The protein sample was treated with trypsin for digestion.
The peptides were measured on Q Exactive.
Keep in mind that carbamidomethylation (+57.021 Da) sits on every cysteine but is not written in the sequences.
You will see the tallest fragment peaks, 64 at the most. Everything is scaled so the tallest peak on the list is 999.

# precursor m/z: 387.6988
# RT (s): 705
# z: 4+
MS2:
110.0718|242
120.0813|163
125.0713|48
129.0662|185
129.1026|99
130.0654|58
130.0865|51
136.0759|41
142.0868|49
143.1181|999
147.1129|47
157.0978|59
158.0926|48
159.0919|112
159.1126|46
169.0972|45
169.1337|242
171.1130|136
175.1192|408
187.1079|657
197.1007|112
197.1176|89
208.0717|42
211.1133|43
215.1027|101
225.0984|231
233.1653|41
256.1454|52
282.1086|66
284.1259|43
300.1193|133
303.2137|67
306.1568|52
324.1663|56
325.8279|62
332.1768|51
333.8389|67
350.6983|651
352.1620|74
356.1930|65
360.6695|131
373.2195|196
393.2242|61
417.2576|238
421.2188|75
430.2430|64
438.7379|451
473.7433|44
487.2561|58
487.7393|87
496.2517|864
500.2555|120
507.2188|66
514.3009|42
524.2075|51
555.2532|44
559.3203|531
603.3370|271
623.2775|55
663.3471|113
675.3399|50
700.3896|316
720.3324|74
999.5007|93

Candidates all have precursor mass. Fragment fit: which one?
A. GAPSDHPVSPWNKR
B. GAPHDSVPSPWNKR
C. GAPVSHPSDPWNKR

Candidate C: GAPVSHPSDPWNKR.

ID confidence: secure, 99%
Assignments: 350.70 y5++; 175.12 y1; 700.39 y5; 603.34 y4; 110.07 immonium H; 417.26 y3; 129.07 b2; 300.12 int. PSD; 500.26 y8++; 159.09 immonium W; 999.50 y8; 421.22 int. PVSH; 333.84 y8+++; 303.21 y2; 282.11 int. PSD-H2O; 324.17 int. VSH; 306.16 int. VSH-H2O; 158.09 y1-NH3